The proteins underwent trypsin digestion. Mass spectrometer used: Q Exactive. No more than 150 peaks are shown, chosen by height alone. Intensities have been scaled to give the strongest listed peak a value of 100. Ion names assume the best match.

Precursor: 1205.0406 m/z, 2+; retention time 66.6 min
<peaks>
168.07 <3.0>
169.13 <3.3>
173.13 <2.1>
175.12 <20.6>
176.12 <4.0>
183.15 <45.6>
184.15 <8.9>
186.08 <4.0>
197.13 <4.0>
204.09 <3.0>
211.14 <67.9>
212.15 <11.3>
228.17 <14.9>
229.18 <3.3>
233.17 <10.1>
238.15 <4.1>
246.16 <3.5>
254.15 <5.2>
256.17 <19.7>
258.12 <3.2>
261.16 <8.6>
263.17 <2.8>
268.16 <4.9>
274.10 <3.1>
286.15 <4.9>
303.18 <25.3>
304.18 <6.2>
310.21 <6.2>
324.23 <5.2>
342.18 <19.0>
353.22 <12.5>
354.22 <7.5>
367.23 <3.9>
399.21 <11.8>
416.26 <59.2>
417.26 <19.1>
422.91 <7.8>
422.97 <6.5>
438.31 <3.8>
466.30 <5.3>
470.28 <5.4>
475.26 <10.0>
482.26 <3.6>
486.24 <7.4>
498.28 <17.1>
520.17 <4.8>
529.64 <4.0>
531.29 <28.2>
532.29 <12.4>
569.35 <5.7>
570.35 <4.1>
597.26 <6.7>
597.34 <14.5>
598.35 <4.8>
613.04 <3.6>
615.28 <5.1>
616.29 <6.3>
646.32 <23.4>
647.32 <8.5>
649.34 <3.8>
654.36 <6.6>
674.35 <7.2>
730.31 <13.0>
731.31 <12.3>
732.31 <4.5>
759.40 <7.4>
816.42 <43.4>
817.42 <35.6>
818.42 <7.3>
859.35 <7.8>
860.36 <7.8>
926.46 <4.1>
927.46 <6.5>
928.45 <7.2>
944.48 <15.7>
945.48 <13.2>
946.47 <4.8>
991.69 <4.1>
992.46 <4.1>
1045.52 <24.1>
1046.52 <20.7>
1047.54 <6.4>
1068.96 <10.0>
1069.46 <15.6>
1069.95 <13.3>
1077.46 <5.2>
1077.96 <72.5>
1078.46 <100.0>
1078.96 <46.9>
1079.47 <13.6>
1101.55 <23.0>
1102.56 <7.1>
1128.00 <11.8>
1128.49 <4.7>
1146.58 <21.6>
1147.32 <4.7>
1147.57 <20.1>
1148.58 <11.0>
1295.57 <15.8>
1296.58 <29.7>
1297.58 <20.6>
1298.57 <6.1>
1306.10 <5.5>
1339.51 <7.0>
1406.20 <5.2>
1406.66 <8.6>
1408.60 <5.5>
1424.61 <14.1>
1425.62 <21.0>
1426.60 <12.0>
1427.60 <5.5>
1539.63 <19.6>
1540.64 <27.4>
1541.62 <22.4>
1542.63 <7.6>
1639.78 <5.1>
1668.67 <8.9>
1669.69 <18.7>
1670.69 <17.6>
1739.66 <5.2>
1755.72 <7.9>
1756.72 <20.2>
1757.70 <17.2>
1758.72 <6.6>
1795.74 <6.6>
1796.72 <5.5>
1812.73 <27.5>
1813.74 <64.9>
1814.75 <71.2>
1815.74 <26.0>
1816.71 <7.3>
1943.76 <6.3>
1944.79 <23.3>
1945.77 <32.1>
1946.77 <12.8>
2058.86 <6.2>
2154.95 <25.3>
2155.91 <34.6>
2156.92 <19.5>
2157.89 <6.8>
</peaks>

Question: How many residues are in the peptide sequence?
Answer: The peptide is 23 residues long.

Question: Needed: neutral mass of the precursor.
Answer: Using (m/z − 1.00728) × 2, the mass is 2408.067 Da.

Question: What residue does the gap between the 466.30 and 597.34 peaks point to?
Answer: Spacing 131.04 -> methionine (M), residue mass 131.04.

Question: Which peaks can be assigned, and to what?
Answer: y4 = 416.26, y8 = 816.42, y8 13C = 817.42, y5 = 531.29, y17 = 1812.73, y14 13C = 1540.64, y3 = 303.18, y10 = 1045.52, y6 = 646.32, y11 = 1146.58, y13 13C = 1425.62, y10 13C = 1046.52, y1 = 175.12, b3 = 256.17, y14 = 1539.63, y4 13C = 417.26, int. PLM = 342.18, y12 = 1295.57, y9 = 944.48, a3 = 228.17, b6 = 597.34, y13 = 1424.61, y9 13C = 945.48, b4 = 353.22, y5 13C = 532.29, int. PLMG = 399.21, y15 = 1668.67, y6 13C = 647.32, y16 = 1755.72, int. PLMGS = 486.24, y7 = 759.40, y8 13C2 = 818.42, b7 = 654.36, y9-17 = 927.46, y18 = 1943.76, y3 13C = 304.18, int. VPL = 310.21, a6 = 569.35, b5 = 466.30, y20^2+ = 1077.46, int. PLMGSE = 615.28, y3-17 = 286.15, b6 13C = 598.35, b3-18 = 238.15, a6 13C = 570.35, y9-18 = 926.46, y1 13C = 176.12, a5 = 438.31, y2 = 246.16, a3 13C = 229.18, int. GSE = 274.10

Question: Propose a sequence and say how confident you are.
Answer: GVVPLMGSEDEC[+45.9877]TTQGLDDLGAR 99%

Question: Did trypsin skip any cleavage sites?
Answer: No site was missed.

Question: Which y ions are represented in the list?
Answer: y1, y2, y3, y4, y5, y6, y7, y8, y9, y10, y11, y12, y13, y14, y15, y16, y17, y18 and y20.

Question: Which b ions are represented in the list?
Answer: b3, b4, b5, b6 and b7.